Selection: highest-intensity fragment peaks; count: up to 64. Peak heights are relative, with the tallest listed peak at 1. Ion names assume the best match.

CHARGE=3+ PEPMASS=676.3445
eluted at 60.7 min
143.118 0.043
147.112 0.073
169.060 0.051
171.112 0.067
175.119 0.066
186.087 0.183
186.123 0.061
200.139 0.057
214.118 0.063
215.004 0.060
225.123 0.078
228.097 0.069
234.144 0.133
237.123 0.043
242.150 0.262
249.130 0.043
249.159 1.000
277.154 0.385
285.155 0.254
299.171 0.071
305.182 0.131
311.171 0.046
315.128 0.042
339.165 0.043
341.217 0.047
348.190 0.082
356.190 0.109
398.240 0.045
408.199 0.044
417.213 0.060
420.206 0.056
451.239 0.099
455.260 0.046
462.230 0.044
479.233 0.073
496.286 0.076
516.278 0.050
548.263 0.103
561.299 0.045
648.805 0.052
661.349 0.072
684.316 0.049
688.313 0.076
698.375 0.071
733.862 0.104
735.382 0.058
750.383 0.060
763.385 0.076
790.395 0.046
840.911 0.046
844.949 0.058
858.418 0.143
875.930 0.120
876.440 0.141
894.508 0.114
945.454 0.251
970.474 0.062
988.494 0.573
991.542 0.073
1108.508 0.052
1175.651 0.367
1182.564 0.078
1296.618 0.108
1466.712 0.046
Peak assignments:
147.112,y1 +K
988.494,y10
1182.564,y12 +GH
1296.618,y13 +N
648.805,y13^2
1466.712,y15 +AV
733.862,y15^2
875.930,y18^2 +ANV
277.154,b2 +YL
348.190,b3 +A
462.230,b4 +N
561.299,b5 +V
858.418,y9-17
970.474,y10-18
1108.508,y11-17
249.159,a2
143.118,int. VA-28
171.112,int. VA
186.087,int. AN
186.123,int. NV-28
214.118,int. NV
242.150,int. LGA
285.155,int. ANV
299.171,int. LAN
315.128,int. GADA
356.190,int. ANVA
398.240,int. LANV
408.199,int. VNGH
876.440,y18^2 13C
Proposed sequence: YLANVAVNGHP[+15.9949]AELGADATK
Match confidence: 35%
Other candidates: -

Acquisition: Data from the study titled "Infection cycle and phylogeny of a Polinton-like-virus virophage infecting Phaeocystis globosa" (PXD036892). The study isolates and characterises a virophage (PgVV-14T) that co-infects the alga Phaeocystis globosa together with the giant virus PgV-14T. Proteomics was done on purified viral particles, a virophage-only lysate, and infected versus control cells at early, middle and late infection (4, 6 and 8 h). Recorded for this sample: method: Q Exactive HF. Enzymatic digestion was performed using trypsin. Fragmentation by HCD.